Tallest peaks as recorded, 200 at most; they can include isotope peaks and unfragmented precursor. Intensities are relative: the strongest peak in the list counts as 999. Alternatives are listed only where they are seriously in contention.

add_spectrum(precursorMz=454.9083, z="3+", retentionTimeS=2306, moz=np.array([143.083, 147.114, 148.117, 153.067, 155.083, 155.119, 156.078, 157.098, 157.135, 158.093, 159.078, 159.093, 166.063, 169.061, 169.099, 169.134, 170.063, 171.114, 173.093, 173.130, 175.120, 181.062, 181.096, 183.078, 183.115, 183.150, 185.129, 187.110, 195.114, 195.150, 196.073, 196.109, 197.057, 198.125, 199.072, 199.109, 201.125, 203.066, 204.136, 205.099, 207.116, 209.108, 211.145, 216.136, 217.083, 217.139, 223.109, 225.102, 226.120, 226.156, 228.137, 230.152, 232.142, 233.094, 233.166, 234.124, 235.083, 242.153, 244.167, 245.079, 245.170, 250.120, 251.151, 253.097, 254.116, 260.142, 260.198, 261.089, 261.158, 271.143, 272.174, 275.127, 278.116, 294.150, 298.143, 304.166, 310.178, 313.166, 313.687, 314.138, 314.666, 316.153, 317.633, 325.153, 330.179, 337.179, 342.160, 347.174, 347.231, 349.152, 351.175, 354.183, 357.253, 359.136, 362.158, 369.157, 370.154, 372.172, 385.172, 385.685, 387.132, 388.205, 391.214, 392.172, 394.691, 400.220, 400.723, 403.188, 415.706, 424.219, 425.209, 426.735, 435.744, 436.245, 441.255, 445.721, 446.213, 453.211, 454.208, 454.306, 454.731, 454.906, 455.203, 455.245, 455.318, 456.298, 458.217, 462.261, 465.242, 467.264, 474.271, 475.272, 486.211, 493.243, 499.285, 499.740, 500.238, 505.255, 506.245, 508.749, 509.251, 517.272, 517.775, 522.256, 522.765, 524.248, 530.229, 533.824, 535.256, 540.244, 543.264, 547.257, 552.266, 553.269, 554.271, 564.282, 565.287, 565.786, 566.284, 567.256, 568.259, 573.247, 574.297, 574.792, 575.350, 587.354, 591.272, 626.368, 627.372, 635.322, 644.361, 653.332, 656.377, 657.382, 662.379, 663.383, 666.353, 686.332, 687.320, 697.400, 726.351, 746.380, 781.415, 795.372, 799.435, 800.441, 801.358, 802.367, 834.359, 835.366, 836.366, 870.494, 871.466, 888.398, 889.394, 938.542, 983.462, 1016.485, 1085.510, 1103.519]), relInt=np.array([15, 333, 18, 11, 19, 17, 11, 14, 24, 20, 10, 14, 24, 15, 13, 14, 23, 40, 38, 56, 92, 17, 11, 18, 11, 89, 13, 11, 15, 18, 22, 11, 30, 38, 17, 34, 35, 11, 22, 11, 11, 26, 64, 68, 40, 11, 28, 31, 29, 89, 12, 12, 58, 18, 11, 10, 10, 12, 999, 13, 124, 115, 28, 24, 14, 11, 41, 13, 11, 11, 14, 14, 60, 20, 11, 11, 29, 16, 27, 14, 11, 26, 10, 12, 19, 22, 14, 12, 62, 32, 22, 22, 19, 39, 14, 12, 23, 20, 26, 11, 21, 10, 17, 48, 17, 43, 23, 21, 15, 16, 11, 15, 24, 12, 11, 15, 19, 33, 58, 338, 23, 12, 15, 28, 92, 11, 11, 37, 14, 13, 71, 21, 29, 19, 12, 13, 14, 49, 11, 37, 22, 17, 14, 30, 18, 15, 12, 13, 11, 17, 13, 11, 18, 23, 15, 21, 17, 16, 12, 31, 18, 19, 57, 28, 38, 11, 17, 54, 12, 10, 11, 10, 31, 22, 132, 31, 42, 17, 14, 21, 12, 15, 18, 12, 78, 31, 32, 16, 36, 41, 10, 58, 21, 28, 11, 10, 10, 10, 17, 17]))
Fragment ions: 147.114 y1, 260.198 y2, 347.231 y3, 462.261 y4, 575.350 y5, 662.379 y6, 799.435 y7, 400.220 y7 2+, 435.744 y8 2+, 517.272 y9 2+, 574.297 y10 2+, 216.136 b2, 330.179 b3, 493.243 b4, 564.282 b5, 351.175 b6 2+, 394.691 b7 2+, 1016.485 b9, 508.749 b9 2+, 1103.519 b10, 552.266 b10 2+, 644.361 y6-H2O, 781.415 y7-H2O, 391.214 y7-H2O 2+, 426.735 y8-H2O 2+, 198.125 b2-H2O, 199.109 b2-NH3, 547.257 b5-NH3, 385.685 b7-H2O 2+, 499.740 b9-H2O 2+, 500.238 b9-NH3 2+, 1085.510 b10-H2O, 543.264 b10-H2O 2+, 454.906 precursor 3+, 298.143 internal SLD-H2O, 316.153 internal SLD, 349.152 internal NYA, 372.172 internal YAH, 403.188 internal SLDS, 453.211 internal HSLD, 486.211 internal NYAH, 148.117 y1 isotope, 217.139 b2 isotope, 400.723 y7 2+ isotope, 436.245 y8 2+ isotope, 509.251 b9 2+ isotope, 517.775 y9 2+ isotope, 663.383 y6 isotope, 800.441 y7 isotope
Proposed sequence: SKNYAHSLDSIK, 99%
Modifications: none
Formula: C59H95N17O20
Calculated mass: 1361.6939 Da
Mass error: +6.7 ppm
Matched intensity: 25%

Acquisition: Source organism: Bombyx mori. Sample conditions: material: whole animal; time: egg, freshly laid (white); stage: egg. The proteins underwent trypsin digestion. Mass spectrometer: Orbitrap Exploris 480. Fragmentation method: HCD.